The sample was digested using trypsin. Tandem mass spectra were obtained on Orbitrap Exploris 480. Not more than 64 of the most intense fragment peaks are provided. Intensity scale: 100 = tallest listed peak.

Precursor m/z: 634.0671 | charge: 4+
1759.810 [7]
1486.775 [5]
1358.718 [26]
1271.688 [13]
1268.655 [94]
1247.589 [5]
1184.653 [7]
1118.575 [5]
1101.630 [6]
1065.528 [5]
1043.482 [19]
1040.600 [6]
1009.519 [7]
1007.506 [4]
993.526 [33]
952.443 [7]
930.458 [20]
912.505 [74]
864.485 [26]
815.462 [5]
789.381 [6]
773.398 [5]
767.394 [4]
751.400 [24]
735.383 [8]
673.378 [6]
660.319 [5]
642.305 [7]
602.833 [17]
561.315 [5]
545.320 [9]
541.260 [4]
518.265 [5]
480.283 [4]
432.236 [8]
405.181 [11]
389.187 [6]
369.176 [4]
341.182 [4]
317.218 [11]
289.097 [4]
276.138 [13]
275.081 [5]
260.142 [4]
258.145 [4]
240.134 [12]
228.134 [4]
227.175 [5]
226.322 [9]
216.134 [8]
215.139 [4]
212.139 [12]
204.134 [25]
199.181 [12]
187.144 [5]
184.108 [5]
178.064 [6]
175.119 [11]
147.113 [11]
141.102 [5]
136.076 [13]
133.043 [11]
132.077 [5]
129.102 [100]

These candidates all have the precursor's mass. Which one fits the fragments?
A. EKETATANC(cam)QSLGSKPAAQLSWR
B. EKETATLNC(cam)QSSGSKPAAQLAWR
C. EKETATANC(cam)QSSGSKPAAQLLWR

Candidate B: EKETATLNC(cam)QSSGSKPAAQLAWR. Matching b and y ions: 4 for A, 13 for B and 3 for C.

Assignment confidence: very high, 99%
Labelled peaks:
Imm-C(cam) 133.043
y1 175.119
b2-H2O 240.134
b2 258.145
b3-H2O 369.176
y3 432.236
y4 545.320
b6-H2O 642.305
b6 660.319
y5 673.378
y14-NH3++ 735.383
b7 773.398
y8 912.505
y9 1040.600
y20-NH3++ 1065.528
y11 1184.653
y12 1271.688
y13 1358.718
y14 1486.775